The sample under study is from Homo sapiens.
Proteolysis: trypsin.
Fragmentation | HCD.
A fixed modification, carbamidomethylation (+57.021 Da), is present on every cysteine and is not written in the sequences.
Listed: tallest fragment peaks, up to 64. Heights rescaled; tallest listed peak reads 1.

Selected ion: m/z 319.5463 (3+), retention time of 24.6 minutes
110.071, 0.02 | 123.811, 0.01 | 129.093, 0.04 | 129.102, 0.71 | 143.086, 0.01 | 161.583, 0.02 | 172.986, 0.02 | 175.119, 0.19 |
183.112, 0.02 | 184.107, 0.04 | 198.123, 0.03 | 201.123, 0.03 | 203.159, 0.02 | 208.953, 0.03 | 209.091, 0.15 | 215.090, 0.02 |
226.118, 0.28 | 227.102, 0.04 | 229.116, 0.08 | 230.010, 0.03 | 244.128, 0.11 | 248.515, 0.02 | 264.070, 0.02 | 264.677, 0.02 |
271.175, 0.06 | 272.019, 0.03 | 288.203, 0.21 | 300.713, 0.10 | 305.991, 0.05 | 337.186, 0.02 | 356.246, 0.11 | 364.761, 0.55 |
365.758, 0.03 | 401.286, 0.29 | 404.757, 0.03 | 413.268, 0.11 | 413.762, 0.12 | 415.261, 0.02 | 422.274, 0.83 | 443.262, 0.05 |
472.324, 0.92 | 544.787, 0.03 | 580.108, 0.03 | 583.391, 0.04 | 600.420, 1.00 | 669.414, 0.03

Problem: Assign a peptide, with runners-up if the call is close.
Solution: IDKKALIR (confidence 0.99)

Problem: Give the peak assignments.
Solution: 175.119 y1+, 288.203 y2+, 401.286 y3+, 472.324 y4+, 600.420 y5+, 300.713 y5++, 364.761 y6++, 422.274 y7++, 229.116 b2+, 271.175 y2-NH3+, 583.391 y5-NH3+, 356.246 y6-NH3++, 413.268 y7-H2O++, 413.762 y7-NH3++, 201.123 a2+, 244.128 internal DK, 443.262 internal DKKA

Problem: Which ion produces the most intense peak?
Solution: It is y5+ at m/z 600.420: the last 5 residues (KALIR), charge 1+.

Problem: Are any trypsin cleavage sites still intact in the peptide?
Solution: Yes, 2: after K3 and K4.

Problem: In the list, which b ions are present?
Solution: b2.